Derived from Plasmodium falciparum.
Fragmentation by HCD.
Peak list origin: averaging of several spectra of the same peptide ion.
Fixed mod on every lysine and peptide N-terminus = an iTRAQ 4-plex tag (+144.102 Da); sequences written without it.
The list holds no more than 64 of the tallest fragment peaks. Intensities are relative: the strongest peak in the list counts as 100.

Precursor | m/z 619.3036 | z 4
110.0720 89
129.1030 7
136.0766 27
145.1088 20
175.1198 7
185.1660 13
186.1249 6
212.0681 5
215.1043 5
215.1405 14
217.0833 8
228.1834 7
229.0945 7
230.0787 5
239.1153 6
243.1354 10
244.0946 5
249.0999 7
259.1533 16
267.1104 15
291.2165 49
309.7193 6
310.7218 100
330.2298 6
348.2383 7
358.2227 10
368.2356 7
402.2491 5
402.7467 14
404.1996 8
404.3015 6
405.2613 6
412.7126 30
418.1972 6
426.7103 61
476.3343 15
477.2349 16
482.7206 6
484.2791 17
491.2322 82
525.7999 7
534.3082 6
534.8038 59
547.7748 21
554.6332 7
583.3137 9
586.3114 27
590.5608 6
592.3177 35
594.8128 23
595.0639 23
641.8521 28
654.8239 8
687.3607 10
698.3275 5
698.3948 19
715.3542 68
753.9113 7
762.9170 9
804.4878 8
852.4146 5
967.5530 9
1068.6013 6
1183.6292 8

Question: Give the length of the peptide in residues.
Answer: Number of residues: 17.

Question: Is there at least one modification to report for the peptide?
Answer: Yes, this peptide carries phosphorylation on S13.

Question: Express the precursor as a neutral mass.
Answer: (m/z − 1.00728) × 4 = 2473.185 Da.

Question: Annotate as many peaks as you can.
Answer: 110.0720 = imm(H), 136.0766 = imm(Y), 145.1088 = tag ion, 215.1043 = int(VD), 215.1405 = int(EL-28), 217.0833 = int(DT), 229.0945 = int(NN), 239.1153 = int(EH-28), 243.1354 = int(EL), 244.0946 = int(NE), 249.0999 = int(EH-18), 259.1533 = b1, 267.1104 = int(EH), 291.2165 = y1, 310.7218 = y3^2, 330.2298 = a2, 358.2227 = b2, 368.2356 = y4^2, 402.7467 = y5-98^2, 418.1972 = b6-17^2, 426.7103 = b6^2, 482.7206 = b7-17^2, 484.2791 = y6-98^2, 491.2322 = b7^2, 534.8038 = y7-98^2, 547.7748 = b8^2, 586.3114 = b4, 592.3177 = y8-98^2, 594.8128 = precursor-98^4, 595.0639 = precursor-98^4 M+1, 641.8521 = y9-98^2, 654.8239 = b10^2, 687.3607 = a5, 698.3275 = b5-17, 698.3948 = y10-98^2, 715.3542 = b5, 762.9170 = y11-98^2, 804.4878 = y5-98, 852.4146 = b6, 967.5530 = y6-98, 1068.6013 = y7-98, 1183.6292 = y8-98

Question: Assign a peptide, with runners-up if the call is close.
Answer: NVNNEHELVDTYS[Phospho]DGKK (secure)

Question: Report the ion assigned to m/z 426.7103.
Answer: m/z 426.7103: b6^2, the first 6 residues (NVNNEH), charge 2+.

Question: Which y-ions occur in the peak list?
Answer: y1, y3 and y4.

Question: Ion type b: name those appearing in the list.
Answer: b1, b2, b4, b5, b6, b7, b8 and b10.